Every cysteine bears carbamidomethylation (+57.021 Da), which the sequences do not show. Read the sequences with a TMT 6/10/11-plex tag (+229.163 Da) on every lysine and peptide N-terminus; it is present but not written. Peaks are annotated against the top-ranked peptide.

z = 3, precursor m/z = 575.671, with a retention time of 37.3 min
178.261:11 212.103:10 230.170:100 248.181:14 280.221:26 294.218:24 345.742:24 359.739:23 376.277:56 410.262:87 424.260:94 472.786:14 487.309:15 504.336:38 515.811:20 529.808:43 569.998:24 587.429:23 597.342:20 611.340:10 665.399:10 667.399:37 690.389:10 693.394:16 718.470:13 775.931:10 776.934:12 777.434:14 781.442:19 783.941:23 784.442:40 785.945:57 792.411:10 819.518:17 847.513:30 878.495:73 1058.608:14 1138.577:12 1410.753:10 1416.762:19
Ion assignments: cleaved tag 230.170, b3^2 424.260, y5 878.495, y1 376.277, b5^2 529.808, y2 504.336, y3 667.399, b3 847.513, b1^2 294.218, p-NH3^3 569.998, b1 587.429, b2^2 359.739, y4 781.442, a3 819.518, y2-NH3 487.309, b4^2 472.786, b5 1058.608, b2 718.470, y7 1138.577, internal PN 212.103, b6^2 611.340
Shortlist:
1. KMEPNYQK [99%]
Mods: only the fixed ones
Theoretical neutral mass: 1723.9900 Da
Source protein: Elongator complex protein 1 (Elp1, G3H9F5)
Measured neutral mass: 1723.991 Da
Order not fixed by the main ion series: none

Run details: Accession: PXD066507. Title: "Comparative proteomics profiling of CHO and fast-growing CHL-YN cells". The sample analysed here came from Cricetulus griseus. The sample: tmt channels: CHO-K1-IgG cells, CHL-YN-IgG cells, lung tissue (triplicates); fraction: 12. The peptides result from digestion with trypsin. Instrument: Orbitrap Fusion Lumos, HCD.